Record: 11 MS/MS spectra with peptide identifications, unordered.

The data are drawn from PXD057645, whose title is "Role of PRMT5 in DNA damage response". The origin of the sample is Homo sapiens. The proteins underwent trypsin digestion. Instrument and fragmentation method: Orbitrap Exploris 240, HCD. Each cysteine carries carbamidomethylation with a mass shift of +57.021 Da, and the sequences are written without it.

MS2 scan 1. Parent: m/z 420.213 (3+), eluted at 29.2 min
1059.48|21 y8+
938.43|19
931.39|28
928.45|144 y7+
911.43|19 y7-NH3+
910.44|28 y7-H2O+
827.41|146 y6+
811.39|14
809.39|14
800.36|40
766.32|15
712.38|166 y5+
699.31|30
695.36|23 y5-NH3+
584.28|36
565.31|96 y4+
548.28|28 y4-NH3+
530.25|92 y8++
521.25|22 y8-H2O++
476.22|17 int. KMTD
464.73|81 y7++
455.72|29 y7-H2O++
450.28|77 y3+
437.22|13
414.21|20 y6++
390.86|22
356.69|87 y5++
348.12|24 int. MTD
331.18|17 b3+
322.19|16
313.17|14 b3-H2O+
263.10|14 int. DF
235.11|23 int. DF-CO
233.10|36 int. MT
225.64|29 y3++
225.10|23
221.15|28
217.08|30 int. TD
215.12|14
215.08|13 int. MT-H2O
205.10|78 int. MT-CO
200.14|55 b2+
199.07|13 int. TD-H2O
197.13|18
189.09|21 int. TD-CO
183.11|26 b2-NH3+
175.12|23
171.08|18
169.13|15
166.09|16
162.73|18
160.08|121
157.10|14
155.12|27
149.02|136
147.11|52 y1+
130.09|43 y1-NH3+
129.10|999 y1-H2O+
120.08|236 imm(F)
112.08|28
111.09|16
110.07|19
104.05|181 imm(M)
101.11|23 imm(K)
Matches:
1. AKMTDFDRFK: firm, 99%
PTMs: none | Monoisotopic mass: 1257.6176 Da

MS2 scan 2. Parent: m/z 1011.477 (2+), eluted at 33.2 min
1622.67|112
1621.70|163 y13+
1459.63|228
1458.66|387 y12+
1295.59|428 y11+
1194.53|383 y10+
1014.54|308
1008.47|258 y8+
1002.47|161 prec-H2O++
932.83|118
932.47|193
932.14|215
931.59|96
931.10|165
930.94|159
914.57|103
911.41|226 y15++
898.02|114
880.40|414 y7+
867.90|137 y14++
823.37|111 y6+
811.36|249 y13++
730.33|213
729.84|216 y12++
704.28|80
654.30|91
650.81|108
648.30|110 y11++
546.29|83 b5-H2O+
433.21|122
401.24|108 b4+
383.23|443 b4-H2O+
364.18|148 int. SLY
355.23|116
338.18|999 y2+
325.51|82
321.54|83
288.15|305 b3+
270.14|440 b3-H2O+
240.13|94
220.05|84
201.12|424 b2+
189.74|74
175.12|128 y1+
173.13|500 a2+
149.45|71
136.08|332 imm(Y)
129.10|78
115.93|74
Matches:
1. SISLYYTGEKGQNQDYR: firm, 99%
PTMs: none | Monoisotopic mass: 2020.9490 Da

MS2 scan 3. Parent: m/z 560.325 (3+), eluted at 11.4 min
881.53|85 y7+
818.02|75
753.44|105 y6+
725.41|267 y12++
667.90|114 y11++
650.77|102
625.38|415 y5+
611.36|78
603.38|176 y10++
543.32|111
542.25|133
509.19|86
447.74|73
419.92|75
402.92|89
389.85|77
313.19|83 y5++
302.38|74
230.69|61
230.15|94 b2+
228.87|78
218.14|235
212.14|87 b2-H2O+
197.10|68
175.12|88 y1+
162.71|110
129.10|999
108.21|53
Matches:
1. TKDEPVKKQPQKPR: firm, 99%
PTMs: none | Monoisotopic mass: 1677.9526 Da

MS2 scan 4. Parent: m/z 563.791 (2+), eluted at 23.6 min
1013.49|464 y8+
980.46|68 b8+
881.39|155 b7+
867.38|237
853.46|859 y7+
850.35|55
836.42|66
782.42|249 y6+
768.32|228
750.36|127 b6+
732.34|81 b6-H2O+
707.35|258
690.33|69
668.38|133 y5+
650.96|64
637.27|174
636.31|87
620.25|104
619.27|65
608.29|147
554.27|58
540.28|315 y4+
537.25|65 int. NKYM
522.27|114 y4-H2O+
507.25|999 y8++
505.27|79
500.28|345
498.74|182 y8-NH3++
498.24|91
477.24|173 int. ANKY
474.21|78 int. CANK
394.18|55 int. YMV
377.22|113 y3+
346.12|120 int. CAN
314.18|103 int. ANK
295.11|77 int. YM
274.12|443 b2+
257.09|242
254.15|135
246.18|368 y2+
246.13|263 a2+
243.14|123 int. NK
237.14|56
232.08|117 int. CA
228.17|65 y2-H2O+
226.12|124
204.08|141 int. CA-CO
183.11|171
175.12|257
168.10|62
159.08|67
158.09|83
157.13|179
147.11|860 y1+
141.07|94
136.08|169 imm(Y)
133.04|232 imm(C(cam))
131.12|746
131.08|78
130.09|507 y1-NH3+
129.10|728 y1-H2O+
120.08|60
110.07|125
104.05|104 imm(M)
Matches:
1. ICANKYMVK: firm, 99%
PTMs: only the fixed ones | Monoisotopic mass: 1125.5675 Da

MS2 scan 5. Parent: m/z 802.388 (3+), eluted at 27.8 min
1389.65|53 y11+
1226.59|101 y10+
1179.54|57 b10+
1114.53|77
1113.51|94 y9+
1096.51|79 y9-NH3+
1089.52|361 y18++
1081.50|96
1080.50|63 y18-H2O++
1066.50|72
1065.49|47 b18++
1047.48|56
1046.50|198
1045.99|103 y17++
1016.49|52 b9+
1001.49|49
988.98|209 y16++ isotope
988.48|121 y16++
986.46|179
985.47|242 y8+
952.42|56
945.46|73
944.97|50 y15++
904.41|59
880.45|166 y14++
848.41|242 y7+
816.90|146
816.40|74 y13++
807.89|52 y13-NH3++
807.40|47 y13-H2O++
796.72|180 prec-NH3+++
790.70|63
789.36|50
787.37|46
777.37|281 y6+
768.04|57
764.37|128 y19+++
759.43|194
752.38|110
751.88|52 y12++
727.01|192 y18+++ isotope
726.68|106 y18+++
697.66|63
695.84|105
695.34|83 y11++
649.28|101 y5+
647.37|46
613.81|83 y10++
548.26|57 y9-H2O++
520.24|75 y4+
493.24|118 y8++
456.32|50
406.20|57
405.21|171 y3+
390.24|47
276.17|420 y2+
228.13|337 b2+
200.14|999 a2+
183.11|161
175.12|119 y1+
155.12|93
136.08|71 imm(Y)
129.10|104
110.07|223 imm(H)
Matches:
1. NLSDSEKELYIQHAKEDETR: firm, 99%
PTMs: none | Monoisotopic mass: 2404.1506 Da

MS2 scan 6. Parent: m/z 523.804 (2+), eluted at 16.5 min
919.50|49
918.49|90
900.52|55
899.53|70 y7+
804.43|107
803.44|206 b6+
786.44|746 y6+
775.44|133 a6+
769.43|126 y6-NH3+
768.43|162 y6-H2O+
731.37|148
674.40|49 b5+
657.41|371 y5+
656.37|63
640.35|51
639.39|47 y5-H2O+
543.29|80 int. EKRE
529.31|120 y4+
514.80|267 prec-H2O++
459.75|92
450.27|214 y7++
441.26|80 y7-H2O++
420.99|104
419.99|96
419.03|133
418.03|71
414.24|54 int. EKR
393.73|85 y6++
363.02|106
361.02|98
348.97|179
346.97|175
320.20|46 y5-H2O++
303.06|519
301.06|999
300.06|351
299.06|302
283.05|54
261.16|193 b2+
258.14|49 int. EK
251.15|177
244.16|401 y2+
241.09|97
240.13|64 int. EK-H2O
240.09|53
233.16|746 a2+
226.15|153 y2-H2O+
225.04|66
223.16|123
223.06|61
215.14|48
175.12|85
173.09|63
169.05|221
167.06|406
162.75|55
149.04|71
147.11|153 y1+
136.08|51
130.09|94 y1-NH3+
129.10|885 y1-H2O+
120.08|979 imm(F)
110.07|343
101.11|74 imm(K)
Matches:
1. FLEKREPK: firm, 99%
PTMs: none | Monoisotopic mass: 1045.5920 Da

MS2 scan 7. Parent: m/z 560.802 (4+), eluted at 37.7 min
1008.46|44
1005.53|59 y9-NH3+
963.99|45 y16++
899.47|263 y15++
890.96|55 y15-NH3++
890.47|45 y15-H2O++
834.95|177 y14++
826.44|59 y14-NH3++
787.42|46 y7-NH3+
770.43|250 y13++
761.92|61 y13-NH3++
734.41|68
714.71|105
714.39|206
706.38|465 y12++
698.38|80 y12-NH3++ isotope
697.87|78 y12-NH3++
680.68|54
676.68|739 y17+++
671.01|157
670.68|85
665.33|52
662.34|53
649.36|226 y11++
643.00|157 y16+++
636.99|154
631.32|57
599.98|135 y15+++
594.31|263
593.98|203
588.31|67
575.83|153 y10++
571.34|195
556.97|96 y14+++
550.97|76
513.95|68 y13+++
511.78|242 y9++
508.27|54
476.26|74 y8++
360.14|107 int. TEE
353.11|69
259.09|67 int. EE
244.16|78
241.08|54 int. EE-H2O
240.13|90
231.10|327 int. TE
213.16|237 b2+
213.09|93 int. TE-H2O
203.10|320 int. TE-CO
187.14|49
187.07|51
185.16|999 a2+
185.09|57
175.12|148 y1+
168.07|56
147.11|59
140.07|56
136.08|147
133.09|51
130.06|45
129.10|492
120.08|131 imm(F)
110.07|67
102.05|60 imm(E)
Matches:
1. VITEEEKNFKAFASLRMAR: firm, 99%
PTMs: none | Monoisotopic mass: 2239.1783 Da

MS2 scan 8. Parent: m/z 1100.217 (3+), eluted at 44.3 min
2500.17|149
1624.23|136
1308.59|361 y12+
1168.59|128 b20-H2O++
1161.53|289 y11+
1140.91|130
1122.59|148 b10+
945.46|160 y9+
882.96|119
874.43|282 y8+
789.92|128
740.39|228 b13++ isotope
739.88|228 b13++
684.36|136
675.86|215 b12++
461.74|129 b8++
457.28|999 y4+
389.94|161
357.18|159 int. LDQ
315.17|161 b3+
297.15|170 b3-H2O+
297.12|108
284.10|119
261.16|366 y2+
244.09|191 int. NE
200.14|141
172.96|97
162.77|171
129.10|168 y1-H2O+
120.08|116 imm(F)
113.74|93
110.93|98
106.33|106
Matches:
1. NSLKVHNESILDQVWNIFSEASNSEPVNK: good, 90%
PTMs: none | Monoisotopic mass: 3297.6266 Da

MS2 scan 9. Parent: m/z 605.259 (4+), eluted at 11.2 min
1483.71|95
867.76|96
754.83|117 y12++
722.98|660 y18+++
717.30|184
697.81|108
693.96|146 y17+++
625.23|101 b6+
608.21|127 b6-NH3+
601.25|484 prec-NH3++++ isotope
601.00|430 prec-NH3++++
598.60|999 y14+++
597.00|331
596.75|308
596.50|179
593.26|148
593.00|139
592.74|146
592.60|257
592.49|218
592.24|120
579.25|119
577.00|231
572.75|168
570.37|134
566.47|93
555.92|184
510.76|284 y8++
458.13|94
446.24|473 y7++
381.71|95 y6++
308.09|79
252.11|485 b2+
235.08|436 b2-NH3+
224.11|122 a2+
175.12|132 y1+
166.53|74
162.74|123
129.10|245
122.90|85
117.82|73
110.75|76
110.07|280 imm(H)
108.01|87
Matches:
1. NHSGNDERDEEDEERESKSR: good, 90%
PTMs: none | Monoisotopic mass: 2417.0076 Da

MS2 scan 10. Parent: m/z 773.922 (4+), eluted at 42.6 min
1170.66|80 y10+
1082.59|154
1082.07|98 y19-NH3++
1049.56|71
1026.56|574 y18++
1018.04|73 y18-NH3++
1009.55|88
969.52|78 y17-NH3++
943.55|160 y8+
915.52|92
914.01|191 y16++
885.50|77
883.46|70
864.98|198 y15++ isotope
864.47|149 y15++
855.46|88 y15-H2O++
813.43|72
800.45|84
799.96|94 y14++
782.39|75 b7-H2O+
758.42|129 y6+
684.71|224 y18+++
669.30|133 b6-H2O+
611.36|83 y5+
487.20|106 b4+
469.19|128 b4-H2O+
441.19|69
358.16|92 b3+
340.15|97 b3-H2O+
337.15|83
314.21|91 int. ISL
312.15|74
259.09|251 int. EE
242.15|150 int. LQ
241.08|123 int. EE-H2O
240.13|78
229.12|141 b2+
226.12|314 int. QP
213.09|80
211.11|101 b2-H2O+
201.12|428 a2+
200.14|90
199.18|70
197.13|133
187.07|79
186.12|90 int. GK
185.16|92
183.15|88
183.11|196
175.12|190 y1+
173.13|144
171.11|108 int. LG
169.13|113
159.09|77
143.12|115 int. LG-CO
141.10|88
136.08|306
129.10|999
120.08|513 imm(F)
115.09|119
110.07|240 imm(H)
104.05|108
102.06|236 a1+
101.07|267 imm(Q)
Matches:
1. EVEEISLLQPQVEESVLNLGKFHSIVR: good, 90%
PTMs: none | Monoisotopic mass: 3091.6554 Da

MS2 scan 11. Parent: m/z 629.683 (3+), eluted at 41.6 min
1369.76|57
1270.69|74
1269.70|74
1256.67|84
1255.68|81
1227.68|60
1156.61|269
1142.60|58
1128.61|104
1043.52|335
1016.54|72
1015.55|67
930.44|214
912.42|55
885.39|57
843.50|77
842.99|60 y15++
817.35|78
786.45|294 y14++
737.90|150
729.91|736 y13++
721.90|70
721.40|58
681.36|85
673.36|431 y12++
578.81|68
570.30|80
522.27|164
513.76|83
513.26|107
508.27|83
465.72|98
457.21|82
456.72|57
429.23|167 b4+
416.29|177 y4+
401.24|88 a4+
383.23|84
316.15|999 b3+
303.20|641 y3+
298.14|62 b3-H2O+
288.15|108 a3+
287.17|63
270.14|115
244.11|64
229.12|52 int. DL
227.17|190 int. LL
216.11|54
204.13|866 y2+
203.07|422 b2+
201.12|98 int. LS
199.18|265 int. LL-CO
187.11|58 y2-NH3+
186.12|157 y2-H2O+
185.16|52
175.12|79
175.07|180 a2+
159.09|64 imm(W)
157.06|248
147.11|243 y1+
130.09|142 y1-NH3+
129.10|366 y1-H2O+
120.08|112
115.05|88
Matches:
1. SDLLLSGRDWNTLIVGK: firm, 99%
PTMs: none | Monoisotopic mass: 1886.0262 Da